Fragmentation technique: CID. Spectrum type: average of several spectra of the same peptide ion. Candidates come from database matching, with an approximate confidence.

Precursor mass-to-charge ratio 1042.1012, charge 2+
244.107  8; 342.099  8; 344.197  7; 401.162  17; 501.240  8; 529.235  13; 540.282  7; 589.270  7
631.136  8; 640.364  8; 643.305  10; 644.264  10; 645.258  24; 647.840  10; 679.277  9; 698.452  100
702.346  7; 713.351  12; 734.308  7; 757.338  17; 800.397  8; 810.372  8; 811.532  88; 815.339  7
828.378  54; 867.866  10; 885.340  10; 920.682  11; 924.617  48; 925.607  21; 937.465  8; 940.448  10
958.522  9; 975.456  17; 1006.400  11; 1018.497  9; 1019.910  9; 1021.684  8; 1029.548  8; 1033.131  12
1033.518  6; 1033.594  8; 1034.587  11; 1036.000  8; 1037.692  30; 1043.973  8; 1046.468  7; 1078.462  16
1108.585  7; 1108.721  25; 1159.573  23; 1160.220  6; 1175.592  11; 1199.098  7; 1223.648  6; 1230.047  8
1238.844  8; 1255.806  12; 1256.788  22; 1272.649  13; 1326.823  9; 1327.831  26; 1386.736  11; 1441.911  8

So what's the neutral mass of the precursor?
First m/z − 1.00728, then × 2: 2082.188 Da.

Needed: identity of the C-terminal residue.
That is arginine (R).

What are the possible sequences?
GWGDIDLAFALILPSLLLR
Confidence: very high, 99%
Close rivals: none

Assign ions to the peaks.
{"y6": 698.452, "y7": 811.532, "b8": 828.378, "y8": 924.617, "y9": 1037.692, "y10": 1108.721, "b11": 1159.573, "y8 isotope": 925.607, "internal GDID": 401.162, "b7": 757.338, "b9": 975.456, "b12": 1272.649, "b5": 529.235, "y11": 1255.806, "b6": 644.264, "a10": 1018.497, "y12": 1326.823, "precursor-17(2+)": 1033.594, "b2": 244.107, "a8": 800.397, "a5": 501.240, "b8-18": 810.372, "b10": 1046.468}

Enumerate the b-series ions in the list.
b2, b5, b6, b7, b8, b9, b10, b11 and b12.

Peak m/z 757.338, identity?
m/z 757.338 is b7: the first 7 residues (GWGDIDL), charge 1+.

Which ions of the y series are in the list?
y6, y7, y8, y9, y10, y11 and y12.

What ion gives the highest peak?
m/z 698.452 is due to y6, that is, the last 6 residues (PSLLLR), charge 1+.